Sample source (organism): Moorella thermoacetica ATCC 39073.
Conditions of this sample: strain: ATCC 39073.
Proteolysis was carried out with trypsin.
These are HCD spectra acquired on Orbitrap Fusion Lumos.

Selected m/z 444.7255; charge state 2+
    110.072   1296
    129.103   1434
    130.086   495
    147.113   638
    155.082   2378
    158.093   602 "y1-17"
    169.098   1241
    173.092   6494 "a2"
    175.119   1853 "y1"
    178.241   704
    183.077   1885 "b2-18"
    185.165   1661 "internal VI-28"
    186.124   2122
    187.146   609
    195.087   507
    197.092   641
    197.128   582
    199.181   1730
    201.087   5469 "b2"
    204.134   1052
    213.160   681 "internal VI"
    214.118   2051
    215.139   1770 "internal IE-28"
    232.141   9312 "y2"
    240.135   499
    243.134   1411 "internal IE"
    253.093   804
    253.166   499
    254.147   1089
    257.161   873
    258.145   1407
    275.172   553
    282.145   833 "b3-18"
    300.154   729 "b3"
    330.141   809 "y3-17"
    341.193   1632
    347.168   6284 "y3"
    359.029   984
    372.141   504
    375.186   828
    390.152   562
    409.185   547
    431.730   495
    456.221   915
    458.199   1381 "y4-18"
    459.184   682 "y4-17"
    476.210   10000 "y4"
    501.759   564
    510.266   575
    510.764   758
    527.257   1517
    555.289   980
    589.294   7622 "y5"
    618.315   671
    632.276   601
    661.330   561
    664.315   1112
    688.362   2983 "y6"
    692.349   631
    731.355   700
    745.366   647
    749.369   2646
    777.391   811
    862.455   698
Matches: {"EAVIEN[Deamidated]GR": 0.99}
PTMs: deamidation on N6; Calculated mass: 887.4349 Da; Share of listed intensity explained: 59%; Backbone bonds with an ion: 6 of 7; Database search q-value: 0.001